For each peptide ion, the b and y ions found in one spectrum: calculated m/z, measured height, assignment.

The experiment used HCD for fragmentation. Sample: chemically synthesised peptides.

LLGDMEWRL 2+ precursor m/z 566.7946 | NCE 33
132.102: 2 (y1)
227.175: 11 (b2)
284.197: 2 (b3)
288.203: 2 (y2)
474.282: 12 (y3)
603.325: 6 (y4)
734.365: 24 (y5)
849.392: 8 (y6)
906.414: 100 (y7)
1019.498: 20 (y8)

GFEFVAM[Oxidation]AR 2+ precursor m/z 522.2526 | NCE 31
175.119: 9 (y1)
205.097: 92 (b2)
246.156: 12 (y2)
282.152: 12 (y5(2+))
334.140: 40 (b3)
355.686: 3 (y6(2+))
393.191: 22 (y3)
464.229: 100 (y4)
481.208: 8 (b4)
563.297: 76 (y5)
710.365: 82 (y6)
839.408: 38 (y7)

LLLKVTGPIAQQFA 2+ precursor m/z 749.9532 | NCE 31
227.175: 97 (b2)
237.123: 98 (y2)
340.259: 31 (b3)
365.182: 36 (y3)
411.776: 51 (b8(2+))
468.318: 22 (b9(2+))
493.241: 12 (y4)
503.837: 31 (b10(2+))
564.278: 9 (y5)
567.423: 48 (b5)
567.866: 22 (b11(2+))
631.895: 49 (b12(2+))
668.471: 59 (b6)
705.429: 27 (b13(2+))
725.492: 49 (b7)
774.414: 11 (y7)
822.545: 9 (b8)
831.436: 22 (y8)
932.484: 6 (y9)
935.629: 100 (b9)
1006.666: 87 (b10)
1134.724: 57 (b11)
1159.647: 11 (y11)
1262.783: 30 (b12)
1272.731: 16 (y12)

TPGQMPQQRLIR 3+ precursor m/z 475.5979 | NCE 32
175.119: 10 (y1)
199.108: 6 (b2)
256.129: 1 (b3)
384.188: 1 (b4)
401.287: 1 (y3)
455.783: 29 (y7(2+))
521.303: 22 (y8(2+))
585.332: 21 (y9(2+))
613.843: 100 (y10(2+))
662.369: 19 (y11(2+))
910.558: 1 (y7)

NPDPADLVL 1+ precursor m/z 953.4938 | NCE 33
212.103: 100 (b2)
231.170: 8 (y2)
327.130: 48 (b3)
424.183: 18 (b4)
495.220: 25 (b5)
610.247: 50 (b6)
627.371: 39 (y6)
723.331: 61 (b7)
822.399: 22 (b8)
839.451: 9 (y8)

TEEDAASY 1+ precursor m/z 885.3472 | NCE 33
182.081: 15 (y1)
231.098: 100 (b2)
269.113: 32 (y2)
360.140: 47 (b3)
475.167: 54 (b4)
546.204: 36 (b5)
617.241: 16 (b6)

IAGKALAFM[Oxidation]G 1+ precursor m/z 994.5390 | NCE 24
185.128: 2 (b2)
223.075: 3 (y2)
370.143: 7 (y3)
370.245: 15 (b4)
441.180: 4 (y4)
441.282: 38 (b5)
554.264: 13 (y5)
554.366: 71 (b6)
625.301: 19 (y6)
625.403: 100 (b7)
753.396: 6 (y7)
772.472: 81 (b8)
810.418: 29 (y8)
881.455: 5 (y9)
919.507: 44 (b9)

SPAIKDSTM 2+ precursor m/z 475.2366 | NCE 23
150.058: 40 (y1)
185.092: 35 (b2)
251.106: 8 (y2)
256.129: 27 (b3)
369.213: 15 (b4)
383.194: 10 (y7(2+))
400.711: 9 (b8(2+))
431.721: 100 (y8(2+))
497.308: 2 (b5)
581.260: 38 (y5)
612.335: 2 (b6)
694.344: 33 (y6)
699.367: 8 (b7)
765.381: 76 (y7)
800.415: 31 (b8)
862.434: 4 (y8)